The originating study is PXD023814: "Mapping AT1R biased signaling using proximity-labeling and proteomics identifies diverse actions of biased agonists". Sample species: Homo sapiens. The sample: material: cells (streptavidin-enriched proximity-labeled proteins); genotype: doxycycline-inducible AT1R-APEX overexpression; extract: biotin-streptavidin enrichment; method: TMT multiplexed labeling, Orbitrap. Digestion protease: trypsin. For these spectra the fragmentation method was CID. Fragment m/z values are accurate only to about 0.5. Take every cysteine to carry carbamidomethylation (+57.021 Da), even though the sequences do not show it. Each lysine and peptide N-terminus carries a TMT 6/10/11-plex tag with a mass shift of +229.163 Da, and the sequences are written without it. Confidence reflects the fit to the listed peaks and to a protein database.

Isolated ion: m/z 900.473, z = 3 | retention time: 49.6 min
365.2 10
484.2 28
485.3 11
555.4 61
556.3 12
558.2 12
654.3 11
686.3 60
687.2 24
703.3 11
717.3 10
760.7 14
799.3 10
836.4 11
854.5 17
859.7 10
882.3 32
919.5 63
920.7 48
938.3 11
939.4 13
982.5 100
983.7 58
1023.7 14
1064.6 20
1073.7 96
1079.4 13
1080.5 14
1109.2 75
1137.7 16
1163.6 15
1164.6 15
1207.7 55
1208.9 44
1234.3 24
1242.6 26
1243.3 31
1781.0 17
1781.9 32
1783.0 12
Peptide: GSIAQPAGAPQPQSTCPPAVAGPLPT
Confidence in the match: 90%
Modifications: only the fixed ones
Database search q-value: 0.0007
Order not shown by the fragments: G1-A4, P6-A7, G8-A9, P10-Q11, P12-Q13, T15-C16, P18-A19, G22-L24, P25-T26
Fragment annotation:
mz,ion
484.2,y5
485.3,y5 13C
555.4,y6
556.3,y6 13C
558.2,b4
654.3,y7
686.3,b5
687.2,b5 13C
717.3,b13^2
760.7,b14^2
836.4,b7-H2O
854.5,b7
882.3,b16-H2O^2
919.5,y10
939.4,b17^2
982.5,b9
983.7,b9 13C
1023.7,b19^2
1079.4,y11 or b10
1207.7,b11
1242.6,b24^2
1781.0,b16